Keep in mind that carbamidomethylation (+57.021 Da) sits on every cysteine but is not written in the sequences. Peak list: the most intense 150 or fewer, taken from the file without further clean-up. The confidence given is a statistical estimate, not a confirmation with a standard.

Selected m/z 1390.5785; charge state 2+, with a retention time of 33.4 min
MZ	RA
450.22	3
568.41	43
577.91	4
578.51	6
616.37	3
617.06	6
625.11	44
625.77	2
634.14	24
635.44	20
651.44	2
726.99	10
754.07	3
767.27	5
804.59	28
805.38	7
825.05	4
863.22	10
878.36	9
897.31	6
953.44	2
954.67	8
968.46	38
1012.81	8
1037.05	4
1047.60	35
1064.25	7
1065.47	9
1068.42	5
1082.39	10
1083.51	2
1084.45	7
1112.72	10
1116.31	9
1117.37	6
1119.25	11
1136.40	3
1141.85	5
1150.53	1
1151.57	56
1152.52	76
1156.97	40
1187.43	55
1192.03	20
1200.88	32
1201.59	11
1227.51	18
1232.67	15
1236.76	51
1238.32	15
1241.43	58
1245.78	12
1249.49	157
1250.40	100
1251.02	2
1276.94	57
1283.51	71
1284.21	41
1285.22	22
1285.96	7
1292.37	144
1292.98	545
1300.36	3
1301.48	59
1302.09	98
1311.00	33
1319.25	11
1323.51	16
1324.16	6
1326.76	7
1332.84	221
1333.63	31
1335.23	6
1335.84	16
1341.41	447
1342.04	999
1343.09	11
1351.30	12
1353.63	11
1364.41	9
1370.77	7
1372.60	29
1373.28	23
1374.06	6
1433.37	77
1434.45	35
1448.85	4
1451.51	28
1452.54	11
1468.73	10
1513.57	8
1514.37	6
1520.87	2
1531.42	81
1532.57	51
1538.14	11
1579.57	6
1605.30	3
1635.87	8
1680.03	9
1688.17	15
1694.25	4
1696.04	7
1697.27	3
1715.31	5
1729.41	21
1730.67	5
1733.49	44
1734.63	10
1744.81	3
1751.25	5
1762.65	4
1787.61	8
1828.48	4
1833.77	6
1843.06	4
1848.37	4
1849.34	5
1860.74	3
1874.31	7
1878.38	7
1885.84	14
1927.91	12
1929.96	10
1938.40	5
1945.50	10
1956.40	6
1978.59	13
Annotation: 568.41 y6, 1249.49 y13, 1451.51 y15, 1733.49 y17, 804.59 b8, 1047.60 b10, 1531.42 b14, 1151.57 y13-H3PO4, 1156.97 y22-H2O++, 1152.52 y23-H3PO4++, 1200.88 y24-H3PO4++, 1236.76 y25-H3PO4++, 1729.41 b16-H3PO4, 1301.48 a12, 1342.04 precursor-H3PO4++, 1250.40 y13 isotope, 1452.54 y15 isotope, 1532.57 b14 isotope, 1734.63 y17 isotope
ID: LPAPAKPEQDS[+79.9663]DSDS[+79.9663]EGAAEGPAGAPR
Probability: 85%
Monoisotopic mass: 2779.1375 Da; Intensity explained: 41%; Measured neutral mass: 2779.142 Da; Residues the ladder does not order: L1-E8, Q9-D10, S11-D12, S13-D14, S15-G21, P22-R27

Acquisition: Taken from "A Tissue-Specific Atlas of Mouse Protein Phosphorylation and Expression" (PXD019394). Biological source: Mus musculus. Experimental condition: run type: fraction series; material: testis; extract: phosphopeptides, SCX-IMAC enrichment; fraction: 7. Proteins were digested with trypsin. MS/MS on LTQ Orbitrap, fragmentation by CID. MS2 resolution: low (0.5 m/z tolerance).